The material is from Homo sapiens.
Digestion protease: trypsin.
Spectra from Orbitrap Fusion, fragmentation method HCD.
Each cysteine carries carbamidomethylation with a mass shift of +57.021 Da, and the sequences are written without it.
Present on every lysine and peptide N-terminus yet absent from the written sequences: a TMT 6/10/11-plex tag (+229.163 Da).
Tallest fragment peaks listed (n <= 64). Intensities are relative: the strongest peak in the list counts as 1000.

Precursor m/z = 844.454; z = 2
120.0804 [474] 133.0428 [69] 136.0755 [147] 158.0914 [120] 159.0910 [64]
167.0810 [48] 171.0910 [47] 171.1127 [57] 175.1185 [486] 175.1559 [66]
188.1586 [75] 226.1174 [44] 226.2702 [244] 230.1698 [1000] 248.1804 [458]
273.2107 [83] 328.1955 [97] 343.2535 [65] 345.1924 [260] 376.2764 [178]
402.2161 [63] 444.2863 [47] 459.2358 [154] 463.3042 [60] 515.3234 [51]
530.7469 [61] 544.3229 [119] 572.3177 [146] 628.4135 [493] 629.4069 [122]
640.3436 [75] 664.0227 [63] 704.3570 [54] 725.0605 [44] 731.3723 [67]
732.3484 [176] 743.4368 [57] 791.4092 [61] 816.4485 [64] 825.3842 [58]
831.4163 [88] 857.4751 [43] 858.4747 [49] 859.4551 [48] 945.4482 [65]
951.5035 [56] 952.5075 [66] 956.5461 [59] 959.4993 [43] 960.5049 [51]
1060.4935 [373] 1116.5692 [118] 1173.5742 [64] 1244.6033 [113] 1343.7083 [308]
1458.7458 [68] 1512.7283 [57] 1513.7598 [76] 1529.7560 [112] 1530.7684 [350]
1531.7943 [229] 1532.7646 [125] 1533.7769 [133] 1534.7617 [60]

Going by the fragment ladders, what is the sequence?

Precursor m/z = 844.454, charge = 2+, neutral mass = 1686.893 Da.

The y ladder begins at 19.018 (water plus a proton) and is read from the C-terminus:
y1 175.1185: +156.1007 = R
y ion 444.2863: +269.1678 = a gap (could be L/I + R, in either order)
y ion 515.3234: +71.0371 = A
y ion 628.4135: +113.0901 = L/I
y ion 743.4368: +115.0233 = D
y ion 857.4751: +114.0383 = N
y ion 956.5461: +99.0710 = V
y ion 1116.5692: +160.0231 = C(+57.02)
y ion 1343.7083: +227.1391 = a gap (could be A + R, or L/I + N, or Q + V, in either order)
Last y ion to MH+: 344.19 = D with the terminal +229.16

From a start of one proton (1.007), the b ions read from the N-terminal end:
b1 345.1924: +344.1851 = D with the terminal +229.16
b2 402.2161: +57.0237 = G
b3 459.2358: +57.0197 = G
b4 572.3177: +113.0819 = L/I
b5 732.3484: +160.0307 = C(+57.02)
b6 831.4163: +99.0679 = V
b7 945.4482: +114.0319 = N
b8 1060.4935: +115.0453 = D
b9 1173.5742: +113.0807 = L/I
b10 1244.6033: +71.0291 = A
b ion 1513.7598: +269.1565 = residues left unassigned
Remainder from the last b ion to MH+ minus water: 156.13 = R

That gives DGGLCVNDLA<269.1565>R; these steps do not settle the rest. L stands for leucine or isoleucine, which have the same mass.

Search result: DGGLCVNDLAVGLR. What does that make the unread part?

- VGL: calculated 269.174, observed 269.1565
Whole peptide: calculated 1686.893 Da, measured 1686.893.

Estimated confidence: confident
Identified fragments:
133.04 immonium C(cam)
158.09 y1-NH3
175.12 y1
230.17 tag ion
328.20 y3-NH3
345.19 b1
402.22 b2
444.29 y4
459.24 b3
515.32 y5
544.32 a4
572.32 b4
628.41 y6
704.36 a5
732.35 b5
743.44 y7
831.42 b6
857.48 y8
945.45 b7
956.55 y9
1060.49 b8
1116.57 y10
1173.57 b9
1244.60 b10
1343.71 y13
1513.76 b13